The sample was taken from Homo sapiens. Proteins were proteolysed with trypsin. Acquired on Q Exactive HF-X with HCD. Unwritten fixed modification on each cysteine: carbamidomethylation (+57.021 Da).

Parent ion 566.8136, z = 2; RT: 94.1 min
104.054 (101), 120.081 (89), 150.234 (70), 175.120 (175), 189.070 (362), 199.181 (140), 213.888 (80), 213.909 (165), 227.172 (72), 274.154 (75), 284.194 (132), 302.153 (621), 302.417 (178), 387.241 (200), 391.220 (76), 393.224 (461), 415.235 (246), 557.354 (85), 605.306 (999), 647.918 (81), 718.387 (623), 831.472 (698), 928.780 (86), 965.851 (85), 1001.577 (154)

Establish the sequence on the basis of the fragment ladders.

The precursor sits at m/z 566.8136 with charge 2+, so the neutral mass is 1131.613 Da.

y ions: C-terminus first, starting mass water plus a proton (19.018):
y1 175.120: +156.102 = R
y3 393.224: +218.104 = a gap, perhaps A + F
y5 605.306: +212.082 = a gap, perhaps D + P
y6 718.387: +113.081 = L/I
y7 831.472: +113.085 = L/I
y9 1001.577: +170.105 = a gap, perhaps A + V, or G + L/I
Remaining mass between the last y ion and MH+: 131.04 = M

b ions, from the N-terminus, starting at a proton (1.007):
b2 189.070: +188.063 = a gap, perhaps G + M, or S + T
b3 302.153: +113.083 = L/I
b4 415.235: +113.082 = L/I

Joining the ladders at b 189.070 and y 1001.577: 57.02 = G

Sequence with mass gaps: MGLLL<gap 212.082><gap 218.104>R. I and L are not distinguished.

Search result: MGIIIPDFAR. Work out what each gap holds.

212.082 = PD (calculated 212.080)
218.104 = FA (calculated 218.106)
The peptide's calculated mass is 1131.611 Da.

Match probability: 0.99
Peak annotations:
imm(M)	104.054
imm(F)	120.081
y(1)	175.120
b(2)	189.070
int. GII	284.194
b(3)	302.153
a(4)	387.241
y(3)	393.224
b(4)	415.235
y(5)	605.306
y(6)	718.387
y(7)	831.472
y(9)	1001.577